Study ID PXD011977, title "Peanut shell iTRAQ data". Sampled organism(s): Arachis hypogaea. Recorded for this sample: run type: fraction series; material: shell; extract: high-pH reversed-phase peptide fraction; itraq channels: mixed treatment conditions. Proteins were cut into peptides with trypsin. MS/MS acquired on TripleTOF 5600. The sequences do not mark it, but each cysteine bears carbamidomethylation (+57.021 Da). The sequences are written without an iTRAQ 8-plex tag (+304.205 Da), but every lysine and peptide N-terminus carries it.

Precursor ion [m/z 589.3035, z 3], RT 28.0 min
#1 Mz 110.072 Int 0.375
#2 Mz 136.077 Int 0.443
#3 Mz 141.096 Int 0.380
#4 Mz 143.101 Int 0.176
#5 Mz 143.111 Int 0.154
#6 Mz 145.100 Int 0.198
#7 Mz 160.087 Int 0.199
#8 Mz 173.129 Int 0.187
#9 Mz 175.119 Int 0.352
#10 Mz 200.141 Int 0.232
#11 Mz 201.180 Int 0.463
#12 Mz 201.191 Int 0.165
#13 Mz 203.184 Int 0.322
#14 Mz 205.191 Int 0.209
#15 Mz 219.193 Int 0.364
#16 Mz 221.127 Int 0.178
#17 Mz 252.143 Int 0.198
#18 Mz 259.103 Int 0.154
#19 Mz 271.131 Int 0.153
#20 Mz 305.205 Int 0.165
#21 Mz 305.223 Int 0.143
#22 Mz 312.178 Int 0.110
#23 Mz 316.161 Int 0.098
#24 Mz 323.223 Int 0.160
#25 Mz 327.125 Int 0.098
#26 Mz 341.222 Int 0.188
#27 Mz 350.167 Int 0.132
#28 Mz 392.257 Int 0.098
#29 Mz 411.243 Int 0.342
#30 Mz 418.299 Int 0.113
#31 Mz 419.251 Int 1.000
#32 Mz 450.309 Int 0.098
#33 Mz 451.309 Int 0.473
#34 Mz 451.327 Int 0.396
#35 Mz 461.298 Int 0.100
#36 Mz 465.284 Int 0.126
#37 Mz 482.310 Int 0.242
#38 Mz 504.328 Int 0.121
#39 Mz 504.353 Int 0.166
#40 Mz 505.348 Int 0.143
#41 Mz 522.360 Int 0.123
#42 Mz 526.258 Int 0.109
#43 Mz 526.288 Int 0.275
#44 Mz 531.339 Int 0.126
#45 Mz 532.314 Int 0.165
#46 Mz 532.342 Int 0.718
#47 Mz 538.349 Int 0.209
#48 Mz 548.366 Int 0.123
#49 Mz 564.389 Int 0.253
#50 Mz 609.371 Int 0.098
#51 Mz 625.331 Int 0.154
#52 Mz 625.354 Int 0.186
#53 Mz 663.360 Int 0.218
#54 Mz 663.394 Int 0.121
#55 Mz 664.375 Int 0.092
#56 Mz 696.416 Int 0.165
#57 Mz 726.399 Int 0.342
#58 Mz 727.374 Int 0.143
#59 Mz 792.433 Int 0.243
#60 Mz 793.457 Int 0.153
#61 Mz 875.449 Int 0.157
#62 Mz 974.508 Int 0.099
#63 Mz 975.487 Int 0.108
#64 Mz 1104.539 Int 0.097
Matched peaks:
  419.251 b1
  532.342 b2
  110.072 imm. H
  175.119 y1
  726.399 y6
  411.243 y3
  792.433 b4
  504.353 a2
  875.449 b5-H2O
  625.331 y5
  312.178 y2
  974.508 y8
Assignment: NLMETFTVDVHR
Match probability: 0.99
Lower-ranked matches: -
Matched intensity: 29%
Cleavages seen: 8 of 11
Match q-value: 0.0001
Precursor neutral mass: 1764.889 Da
Residues whose order the peaks leave open: M3-E4, T5-F6, V8-D9